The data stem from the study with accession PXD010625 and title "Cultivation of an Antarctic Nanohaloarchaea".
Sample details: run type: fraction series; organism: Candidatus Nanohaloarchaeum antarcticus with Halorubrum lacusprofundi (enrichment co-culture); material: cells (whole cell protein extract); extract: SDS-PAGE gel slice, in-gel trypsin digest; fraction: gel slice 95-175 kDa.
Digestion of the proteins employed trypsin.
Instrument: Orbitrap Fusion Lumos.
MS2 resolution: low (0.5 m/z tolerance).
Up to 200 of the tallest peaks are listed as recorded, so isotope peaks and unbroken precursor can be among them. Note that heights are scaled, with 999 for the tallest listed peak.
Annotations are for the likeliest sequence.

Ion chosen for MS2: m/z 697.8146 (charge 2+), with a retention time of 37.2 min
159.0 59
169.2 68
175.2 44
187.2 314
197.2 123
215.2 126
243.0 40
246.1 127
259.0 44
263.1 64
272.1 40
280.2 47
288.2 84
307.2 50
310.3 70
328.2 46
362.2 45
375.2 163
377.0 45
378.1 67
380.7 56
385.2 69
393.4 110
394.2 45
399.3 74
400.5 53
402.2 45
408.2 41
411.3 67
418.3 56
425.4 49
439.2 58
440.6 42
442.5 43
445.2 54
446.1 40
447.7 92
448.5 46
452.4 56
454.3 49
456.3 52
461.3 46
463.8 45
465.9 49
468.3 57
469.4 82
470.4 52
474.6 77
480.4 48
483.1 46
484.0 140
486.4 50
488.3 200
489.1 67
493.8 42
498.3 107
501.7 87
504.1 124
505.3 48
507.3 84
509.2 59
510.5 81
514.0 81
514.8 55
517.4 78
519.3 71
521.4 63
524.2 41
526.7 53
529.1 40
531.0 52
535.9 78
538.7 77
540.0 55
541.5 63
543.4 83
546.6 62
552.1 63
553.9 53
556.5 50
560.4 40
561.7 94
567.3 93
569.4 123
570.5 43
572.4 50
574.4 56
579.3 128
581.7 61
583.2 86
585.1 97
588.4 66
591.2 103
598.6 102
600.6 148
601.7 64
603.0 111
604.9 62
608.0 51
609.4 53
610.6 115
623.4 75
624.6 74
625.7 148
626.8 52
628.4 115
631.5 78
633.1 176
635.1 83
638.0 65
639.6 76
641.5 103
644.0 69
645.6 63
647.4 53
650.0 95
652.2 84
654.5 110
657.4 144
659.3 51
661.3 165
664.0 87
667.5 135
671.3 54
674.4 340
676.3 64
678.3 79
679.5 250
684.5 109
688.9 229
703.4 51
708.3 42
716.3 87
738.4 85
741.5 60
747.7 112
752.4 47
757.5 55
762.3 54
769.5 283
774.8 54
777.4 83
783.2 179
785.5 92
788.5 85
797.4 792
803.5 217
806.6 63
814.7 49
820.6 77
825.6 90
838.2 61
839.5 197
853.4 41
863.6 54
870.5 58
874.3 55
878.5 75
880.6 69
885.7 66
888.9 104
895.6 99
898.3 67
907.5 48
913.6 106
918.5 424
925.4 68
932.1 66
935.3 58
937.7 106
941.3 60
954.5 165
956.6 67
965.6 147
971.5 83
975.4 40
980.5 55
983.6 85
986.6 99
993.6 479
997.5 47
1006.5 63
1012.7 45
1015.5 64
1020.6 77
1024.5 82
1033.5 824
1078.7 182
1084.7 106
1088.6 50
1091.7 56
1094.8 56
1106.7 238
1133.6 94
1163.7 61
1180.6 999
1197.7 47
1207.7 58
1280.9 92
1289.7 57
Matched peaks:
175.2 y1
187.2 a2
197.2 b2-H2O
215.2 b2
246.1 y2
362.2 b3
375.2 y3
488.3 y4
489.1 y4 isotope
674.4 y5
688.9 parent-H2O++
703.4 b6-H2O
803.5 y6
918.5 y7
1015.5 y8-H2O
1033.5 y8
1180.6 y9
Assignment: DVFDDEWLEAR
P(correct): 99%
PTMs: none | Elemental formula: C62H87N15O22 | Calculated monoisotopic mass: 1393.6150 Da | Precursor mass error: -0.3 ppm | Explained intensity: 22% | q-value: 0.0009 | Observed mass: 1393.615 Da | Residues whose order the peaks leave open: D1-V2